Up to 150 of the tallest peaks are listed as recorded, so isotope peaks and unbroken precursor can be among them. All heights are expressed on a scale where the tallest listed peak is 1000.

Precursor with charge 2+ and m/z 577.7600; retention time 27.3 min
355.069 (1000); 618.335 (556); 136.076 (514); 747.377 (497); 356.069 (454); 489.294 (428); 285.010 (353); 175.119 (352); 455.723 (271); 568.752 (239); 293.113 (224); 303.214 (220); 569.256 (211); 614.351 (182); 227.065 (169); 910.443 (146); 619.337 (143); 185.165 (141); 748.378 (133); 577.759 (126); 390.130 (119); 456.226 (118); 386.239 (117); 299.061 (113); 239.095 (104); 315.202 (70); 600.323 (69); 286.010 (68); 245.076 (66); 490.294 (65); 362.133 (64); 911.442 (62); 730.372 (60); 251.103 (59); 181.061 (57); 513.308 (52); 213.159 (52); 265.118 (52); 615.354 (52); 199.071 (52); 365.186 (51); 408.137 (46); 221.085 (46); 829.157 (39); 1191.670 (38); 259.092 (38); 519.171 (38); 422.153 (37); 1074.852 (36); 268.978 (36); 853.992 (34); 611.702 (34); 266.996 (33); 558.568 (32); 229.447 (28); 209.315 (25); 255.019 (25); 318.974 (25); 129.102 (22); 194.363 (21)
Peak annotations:
175.119 → y(1) +R
303.214 → y(2) +K
489.294 → y(3) +W
618.335 → y(4) +E
747.377 → y(5) +E
910.443 → y(6) +Y
455.723 → y(6)^2
245.076 → b(2) +Q(deam)D
408.137 → b(3) +Y
600.323 → y(4)-H2O
365.186 → y(5)-H2O^2
227.065 → b(2)-H2O
390.130 → b(3)-H2O
519.171 → b(4)-H2O
568.752 → p-H2O^2
577.759 → p^2
259.092 → internal EE
265.118 → internal YE-CO
293.113 → internal YE
422.153 → internal YEE
136.076 → imm(Y)
456.226 → y(6)^2 M+1
490.294 → y(3) M+1
569.256 → p-H2O^2 M+1
619.337 → y(4) M+1
748.378 → y(5) M+1
911.442 → y(6) M+1
Ranked matches:
- Q(deam)DYEEWKR: 99%
PTMs: deamidation on Q1; Calculated monoisotopic mass: 1153.5040 Da; Share of listed intensity explained: 59%; Bond coverage: 6 of 7; Species: Homo sapiens; Observed mass: 1153.505 Da; Residues whose order the peaks leave open: Q1-D2

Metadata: Taxon: Homo sapiens. The spectra were recorded with HCD fragmentation.